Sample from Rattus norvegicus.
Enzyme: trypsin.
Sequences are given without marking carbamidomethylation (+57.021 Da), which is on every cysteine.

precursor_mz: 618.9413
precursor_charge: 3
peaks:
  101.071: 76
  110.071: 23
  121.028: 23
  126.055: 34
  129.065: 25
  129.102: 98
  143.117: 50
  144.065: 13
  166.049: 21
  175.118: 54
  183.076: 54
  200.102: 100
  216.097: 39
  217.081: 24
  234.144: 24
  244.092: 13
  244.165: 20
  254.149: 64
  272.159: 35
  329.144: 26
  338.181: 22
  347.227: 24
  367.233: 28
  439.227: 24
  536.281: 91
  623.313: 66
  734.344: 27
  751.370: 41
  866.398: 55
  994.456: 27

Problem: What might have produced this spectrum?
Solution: {"AQETDTSQQDQSPTYR": 0.99}

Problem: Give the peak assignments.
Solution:
ion	m/z
b2	200.102
y4	536.281
imm(Q)	101.071
y5	623.313
y7	866.398
y1	175.118
b2-NH3	183.076
y6	751.370
SQ internal	216.097
y6-NH3	734.344
y8	994.456
b3	329.144
TD internal	217.081
y3	439.227
y2	338.181
QD internal	244.092

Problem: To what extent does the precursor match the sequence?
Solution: Referenced to the computed m/z of 618.9415, the error is -0.4 ppm.

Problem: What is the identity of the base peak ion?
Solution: Ion b2 is the peak at m/z 200.102: the first 2 residues (AQ), charge 1+.

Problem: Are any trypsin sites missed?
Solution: It has none.